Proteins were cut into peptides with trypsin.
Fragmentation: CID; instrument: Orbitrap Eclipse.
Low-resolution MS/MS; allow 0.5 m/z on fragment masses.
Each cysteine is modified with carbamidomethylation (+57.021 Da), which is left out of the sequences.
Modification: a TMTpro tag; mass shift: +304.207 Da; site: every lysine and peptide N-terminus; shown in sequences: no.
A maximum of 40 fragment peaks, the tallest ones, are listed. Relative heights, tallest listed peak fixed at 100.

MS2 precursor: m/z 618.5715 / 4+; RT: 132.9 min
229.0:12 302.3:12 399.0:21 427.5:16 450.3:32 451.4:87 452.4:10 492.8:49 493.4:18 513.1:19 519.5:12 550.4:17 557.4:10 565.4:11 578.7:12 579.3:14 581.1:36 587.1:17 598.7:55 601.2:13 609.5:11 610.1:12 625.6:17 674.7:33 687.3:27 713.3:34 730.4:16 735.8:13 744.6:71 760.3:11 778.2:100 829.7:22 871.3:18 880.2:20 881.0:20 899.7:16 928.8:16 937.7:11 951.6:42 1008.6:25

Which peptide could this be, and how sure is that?
FCTTGIDGAMTIWDFK
P(correct): 0.99

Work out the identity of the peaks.
y4++ = 450.3, y1 = 451.4, b6++ = 492.8, y6++ = 557.4, b8++ = 578.7, y2 = 598.7, y9++ = 687.3, y3 or b3 = 713.3, b11++ = 730.4, y10++ = 744.6, b12-H2O++ = 778.2, y12++ = 829.7, y13++ or b13++ = 880.2, y4 = 899.7, b14++ = 937.7

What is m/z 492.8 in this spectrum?
Assignment for m/z 492.8: b6++, i.e. the first 6 residues (FCTTGI), charge 2+.

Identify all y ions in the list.
y1, y2, y4, y6, y9, y10 and y12.

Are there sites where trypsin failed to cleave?
Zero missed sites.